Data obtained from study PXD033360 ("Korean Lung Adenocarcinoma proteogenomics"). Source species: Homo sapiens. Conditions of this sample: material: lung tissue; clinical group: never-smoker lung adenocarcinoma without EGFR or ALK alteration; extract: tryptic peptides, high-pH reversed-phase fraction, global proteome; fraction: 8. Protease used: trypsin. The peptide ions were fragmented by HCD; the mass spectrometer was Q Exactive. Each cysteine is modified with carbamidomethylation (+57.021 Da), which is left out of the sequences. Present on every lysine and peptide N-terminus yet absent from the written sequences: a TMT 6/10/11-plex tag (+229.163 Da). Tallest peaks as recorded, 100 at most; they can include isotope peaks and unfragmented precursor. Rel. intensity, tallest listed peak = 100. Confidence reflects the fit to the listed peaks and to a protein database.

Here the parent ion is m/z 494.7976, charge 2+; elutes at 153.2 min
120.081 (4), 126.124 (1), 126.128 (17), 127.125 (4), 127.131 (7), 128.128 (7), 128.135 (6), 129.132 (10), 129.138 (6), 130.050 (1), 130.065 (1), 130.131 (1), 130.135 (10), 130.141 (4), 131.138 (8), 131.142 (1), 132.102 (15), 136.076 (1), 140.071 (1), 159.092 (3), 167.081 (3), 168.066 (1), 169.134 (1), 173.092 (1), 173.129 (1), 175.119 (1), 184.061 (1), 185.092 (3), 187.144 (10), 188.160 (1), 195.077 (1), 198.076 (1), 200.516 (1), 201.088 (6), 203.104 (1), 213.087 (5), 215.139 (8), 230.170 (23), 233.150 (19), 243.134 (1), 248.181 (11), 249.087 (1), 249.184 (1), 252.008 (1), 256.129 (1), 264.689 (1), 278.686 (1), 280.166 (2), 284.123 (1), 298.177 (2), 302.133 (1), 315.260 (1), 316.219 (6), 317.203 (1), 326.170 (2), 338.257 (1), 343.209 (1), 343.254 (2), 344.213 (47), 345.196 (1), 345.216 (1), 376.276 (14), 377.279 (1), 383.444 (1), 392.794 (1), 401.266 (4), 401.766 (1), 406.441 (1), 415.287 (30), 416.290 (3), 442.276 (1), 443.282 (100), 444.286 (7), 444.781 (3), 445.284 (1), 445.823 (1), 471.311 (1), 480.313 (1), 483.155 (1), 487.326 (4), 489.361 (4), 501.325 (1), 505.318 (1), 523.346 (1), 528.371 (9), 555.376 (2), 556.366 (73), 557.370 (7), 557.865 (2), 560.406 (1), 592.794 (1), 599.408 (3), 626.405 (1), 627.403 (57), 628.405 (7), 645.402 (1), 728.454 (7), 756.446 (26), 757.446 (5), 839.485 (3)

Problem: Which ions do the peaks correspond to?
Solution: 132.10 -> y1 +I, 233.15 -> y2 +T, 344.21 -> b1 +N, 443.28 -> b2 +V, 556.37 -> b3 +I, 627.40 -> b4 +A, 756.45 -> b5 +E, 215.14 -> y2-H2O, 839.49 -> b6-H2O, 316.22 -> a1, 415.29 -> a2, 528.37 -> a3, 599.41 -> a4, 728.45 -> a5, 173.09 -> int AE-CO, 201.09 -> int AE, 284.12 -> int AET-H2O, 302.13 -> int AET, 230.17 -> tag ion, 126.12 -> reporter ion, 126.13 -> reporter ion, 127.13 -> reporter ion, 127.13 -> reporter ion, 128.13 -> reporter ion, 128.14 -> reporter ion, 129.13 -> reporter ion, 129.14 -> reporter ion, 130.13 -> reporter ion, 130.14 -> reporter ion, 130.14 -> reporter ion, 131.14 -> reporter ion, 131.14 -> reporter ion, 345.22 -> b1 iso1, 416.29 -> a2 iso1, 444.29 -> b2 iso1, 557.37 -> b3 iso1, 628.41 -> b4 iso1, 757.45 -> b5 iso1

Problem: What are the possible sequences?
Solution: NVIAETI, 98%

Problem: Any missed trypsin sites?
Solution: Missed cleavages: none.